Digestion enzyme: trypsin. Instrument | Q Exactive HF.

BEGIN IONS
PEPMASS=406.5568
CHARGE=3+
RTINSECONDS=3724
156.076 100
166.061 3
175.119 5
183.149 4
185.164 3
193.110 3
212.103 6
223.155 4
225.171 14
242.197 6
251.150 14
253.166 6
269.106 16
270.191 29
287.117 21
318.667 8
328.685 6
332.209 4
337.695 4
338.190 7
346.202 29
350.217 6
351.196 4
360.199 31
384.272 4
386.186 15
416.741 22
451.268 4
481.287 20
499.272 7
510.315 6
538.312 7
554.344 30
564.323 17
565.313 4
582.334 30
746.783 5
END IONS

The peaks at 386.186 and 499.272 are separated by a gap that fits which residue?
The step is 113.086; leucine or isoleucine (L/I) has residue mass 113.084 and matches it.

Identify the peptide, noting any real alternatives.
{"RLPNTHLVMH": "99%"}

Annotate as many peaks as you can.
156.08: y1+ +H, 287.12: y2+ +M, 386.19: y3+ +V, 499.27: y4+ +L, 318.67: y5++ +H, 270.19: b2+ +RL, 481.29: b4+ +PN, 582.33: b5+ +T, 360.20: b6++ +H, 416.74: b7++ +L, 269.11: y2-H2O+, 253.17: b2-NH3+, 350.22: b3-NH3+, 175.12: b3-H2O++, 564.32: b5-H2O+, 565.31: b5-NH3+, 351.20: b6-H2O++, 242.20: a2+, 554.34: a5+, 212.10: internal PN, 223.16: internal HL-CO, 251.15: internal HL, 451.27: internal THLV

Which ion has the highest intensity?
The ion y1+ accounts for m/z 156.076: the last residue (H), charge 1+.

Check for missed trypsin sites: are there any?
It contains 1, located after R1.

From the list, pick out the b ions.
b2, b4, b5, b6 and b7.

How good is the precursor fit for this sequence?
m/z calculated: 406.5572. Resulting error: -1.1 ppm.